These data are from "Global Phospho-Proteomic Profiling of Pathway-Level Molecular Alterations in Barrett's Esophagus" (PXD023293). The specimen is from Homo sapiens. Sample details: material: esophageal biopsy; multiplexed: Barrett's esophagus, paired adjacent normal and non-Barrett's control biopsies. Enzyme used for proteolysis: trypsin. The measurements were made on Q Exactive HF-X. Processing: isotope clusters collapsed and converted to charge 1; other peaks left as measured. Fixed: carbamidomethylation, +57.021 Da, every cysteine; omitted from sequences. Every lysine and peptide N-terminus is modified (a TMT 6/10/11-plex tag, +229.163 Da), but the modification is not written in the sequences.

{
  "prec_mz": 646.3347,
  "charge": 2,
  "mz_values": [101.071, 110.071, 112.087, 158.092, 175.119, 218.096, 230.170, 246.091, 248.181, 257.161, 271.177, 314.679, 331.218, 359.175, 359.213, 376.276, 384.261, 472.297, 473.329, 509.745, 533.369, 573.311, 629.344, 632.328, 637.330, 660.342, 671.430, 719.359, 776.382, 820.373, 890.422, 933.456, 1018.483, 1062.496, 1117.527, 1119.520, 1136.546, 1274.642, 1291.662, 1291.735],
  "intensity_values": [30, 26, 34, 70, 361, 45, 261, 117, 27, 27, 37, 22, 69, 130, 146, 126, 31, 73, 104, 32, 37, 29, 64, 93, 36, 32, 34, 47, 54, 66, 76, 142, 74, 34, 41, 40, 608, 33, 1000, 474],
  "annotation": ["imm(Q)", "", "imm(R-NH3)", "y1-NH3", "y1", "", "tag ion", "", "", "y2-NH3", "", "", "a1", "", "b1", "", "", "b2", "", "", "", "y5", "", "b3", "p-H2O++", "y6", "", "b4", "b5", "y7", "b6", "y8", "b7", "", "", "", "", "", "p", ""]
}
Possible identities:
#1 ELCSGNQVR, almost certain, 99%
Modified residues: only the fixed ones
Chemical formula: C49[13C]4H91N16[15N]O18S
Mass error: -0.4 ppm
Bond coverage: 8 of 8
Specificity: one end was not made by the enzyme
Order not fixed by the main ion series: none